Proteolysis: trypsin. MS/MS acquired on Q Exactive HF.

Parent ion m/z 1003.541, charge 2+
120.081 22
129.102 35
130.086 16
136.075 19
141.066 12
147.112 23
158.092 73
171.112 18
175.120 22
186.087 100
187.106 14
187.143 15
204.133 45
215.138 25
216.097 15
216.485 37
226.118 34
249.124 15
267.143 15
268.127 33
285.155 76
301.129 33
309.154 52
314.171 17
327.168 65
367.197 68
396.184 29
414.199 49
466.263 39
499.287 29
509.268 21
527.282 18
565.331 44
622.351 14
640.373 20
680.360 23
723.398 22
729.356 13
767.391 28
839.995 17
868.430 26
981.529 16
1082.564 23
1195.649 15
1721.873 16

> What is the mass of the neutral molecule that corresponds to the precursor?
(m/z − 1.00728) × 2 = 2005.067 Da.

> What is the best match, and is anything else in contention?
NAVPTQSILTITSN[+0.9840]VVYGK (confident)

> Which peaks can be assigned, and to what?
y1-H2O+: 129.10
y1-NH3+: 130.09
Imm-Y: 136.08
y1+: 147.11
a2+: 158.09
int. AV: 171.11
b2+: 186.09
y2-NH3+: 187.11
int. LT-CO: 187.14
y2+: 204.13
int. LT: 215.14
int. QS: 216.10
b3-H2O+: 267.14
b3-NH3+: 268.13
b3+: 285.16
int. N[+0.9840]VV: 314.17
y3+: 367.20
int. PTQS: 414.20
y4+: 466.26
int. PTQSI: 527.28
y5+: 565.33
y6+: 680.36
y7+: 767.39
y8+: 868.43
y9+: 981.53
y10+: 1082.56
y11+: 1195.65

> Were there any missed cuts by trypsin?
Missed sites: 0.